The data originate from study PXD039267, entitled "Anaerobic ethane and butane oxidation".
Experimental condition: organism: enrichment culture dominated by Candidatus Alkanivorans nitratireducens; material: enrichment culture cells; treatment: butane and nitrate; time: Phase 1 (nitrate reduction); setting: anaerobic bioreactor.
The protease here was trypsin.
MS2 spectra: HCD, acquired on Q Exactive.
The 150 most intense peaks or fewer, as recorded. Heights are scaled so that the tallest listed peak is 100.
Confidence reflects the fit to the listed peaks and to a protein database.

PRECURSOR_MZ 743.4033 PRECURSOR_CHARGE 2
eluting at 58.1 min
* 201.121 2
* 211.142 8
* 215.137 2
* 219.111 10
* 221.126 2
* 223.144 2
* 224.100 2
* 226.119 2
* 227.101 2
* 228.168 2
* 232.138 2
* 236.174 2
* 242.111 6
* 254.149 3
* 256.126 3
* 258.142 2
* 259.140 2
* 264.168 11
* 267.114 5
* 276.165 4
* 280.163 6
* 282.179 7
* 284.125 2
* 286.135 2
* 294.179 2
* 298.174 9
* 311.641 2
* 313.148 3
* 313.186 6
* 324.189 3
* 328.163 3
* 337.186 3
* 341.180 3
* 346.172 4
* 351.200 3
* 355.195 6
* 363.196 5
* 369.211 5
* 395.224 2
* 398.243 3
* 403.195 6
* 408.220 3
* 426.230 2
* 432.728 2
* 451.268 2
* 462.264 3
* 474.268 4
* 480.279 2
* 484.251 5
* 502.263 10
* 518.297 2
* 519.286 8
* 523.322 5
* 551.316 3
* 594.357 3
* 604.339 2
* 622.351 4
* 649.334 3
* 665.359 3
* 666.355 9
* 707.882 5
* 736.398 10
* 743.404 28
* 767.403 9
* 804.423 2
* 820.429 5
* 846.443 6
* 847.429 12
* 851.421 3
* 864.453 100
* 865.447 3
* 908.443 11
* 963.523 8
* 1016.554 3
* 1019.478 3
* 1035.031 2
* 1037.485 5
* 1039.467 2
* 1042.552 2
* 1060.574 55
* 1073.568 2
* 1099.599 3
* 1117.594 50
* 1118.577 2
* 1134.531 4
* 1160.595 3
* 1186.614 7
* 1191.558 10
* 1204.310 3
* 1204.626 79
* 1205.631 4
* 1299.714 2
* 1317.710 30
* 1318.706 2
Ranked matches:
* APLSGPVPTFGVSTR [high]
Monoisotopic mass: 1484.7987 Da
Share of listed intensity explained: 77%
Bonds covered: 13 of 14
Precursor neutral mass: 1484.792 Da
Residues the ladder does not order: T14-R15
Fragment matches: 276.165 [y2 +TR], 363.196 [y3 +S], 462.264 [y4 +V], 519.286 [y5 +G], 666.355 [y6 +F], 767.403 [y7 +T], 864.453 [y8 +P], 432.728 [y8++], 963.523 [y9 +V], 1060.574 [y10 +P], 1117.594 [y11 +G], 1204.626 [y12 +S], 1317.710 [y13 +L], 707.882 [y14++ +P], 282.179 [b3 +APL], 369.211 [b4 +S], 426.230 [b5 +G], 622.351 [b7 +PV], 259.140 [y2-NH3], 346.172 [y3-NH3], 502.263 [y5-NH3], 846.443 [y8-H2O], 847.429 [y8-NH3], 1186.614 [y12-H2O], 264.168 [b3-H2O], 351.200 [b4-H2O], 408.220 [b5-H2O], 604.339 [b7-H2O], 594.357 [a7], 743.404 [prec++], 201.121 [int LS], 211.142 [int PL], 224.100 [int SGP-H2O], 242.111 [int SGP], 254.149 [int GPV], 258.142 [int LSG], 280.163 [int PLS-H2O], 294.179 [int PVP], 298.174 [int PLS], 341.180 [int SGPV], 355.195 [int PLSG], 395.224 [int PVPT], 403.195 [int PTFG], 551.316 [int PLSGPV], 1205.631 [y12 M+1], 1318.706 [y13 M+1]